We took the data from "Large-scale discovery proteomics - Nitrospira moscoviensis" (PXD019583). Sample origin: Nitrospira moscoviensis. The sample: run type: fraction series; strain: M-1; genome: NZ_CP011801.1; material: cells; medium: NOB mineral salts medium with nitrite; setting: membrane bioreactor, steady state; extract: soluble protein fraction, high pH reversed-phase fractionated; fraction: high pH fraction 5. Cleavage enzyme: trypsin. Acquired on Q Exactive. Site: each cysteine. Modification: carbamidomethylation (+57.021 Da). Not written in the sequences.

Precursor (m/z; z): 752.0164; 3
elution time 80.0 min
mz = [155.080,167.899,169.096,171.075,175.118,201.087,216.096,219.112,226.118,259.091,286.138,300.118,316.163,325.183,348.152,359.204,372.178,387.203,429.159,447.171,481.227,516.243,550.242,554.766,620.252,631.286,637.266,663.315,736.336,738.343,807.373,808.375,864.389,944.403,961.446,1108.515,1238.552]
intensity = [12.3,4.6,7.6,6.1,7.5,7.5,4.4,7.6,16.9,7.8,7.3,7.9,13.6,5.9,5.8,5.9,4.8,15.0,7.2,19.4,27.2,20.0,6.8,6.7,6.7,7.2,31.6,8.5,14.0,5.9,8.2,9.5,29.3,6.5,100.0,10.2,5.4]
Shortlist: {"STEEIAPAFAEFPGAVSNTCR": "near certain"}
Elemental formula: C97H148N26O34S
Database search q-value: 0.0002
Source protein: DNA polymerase III subunit alpha (dnaE, A0A0K2GC83)
Observed mass: 2253.027 Da
Assigned peaks: int. PG at 155.080, int. AP at 169.096, b2-H2O at 171.075, y1 at 175.118, int. AE at 201.087, int. NT at 216.096, int. AF at 219.112, int. PGA at 226.118, int. EE at 259.091, b3-H2O at 300.118, int. PAF at 316.163, int. PGAV at 325.183, int. FAE at 348.152, int. APAF at 387.203, b4-H2O at 429.159, b4 at 447.171, y9^2 at 481.227, int. PAFAE at 516.243, y4 at 550.242, y10^2 at 554.766, y5-NH3 at 620.252, b6 at 631.286, y5 at 637.266, y6 at 736.336, y7 at 807.373, y8 at 864.389, y9 at 961.446, y10 at 1108.515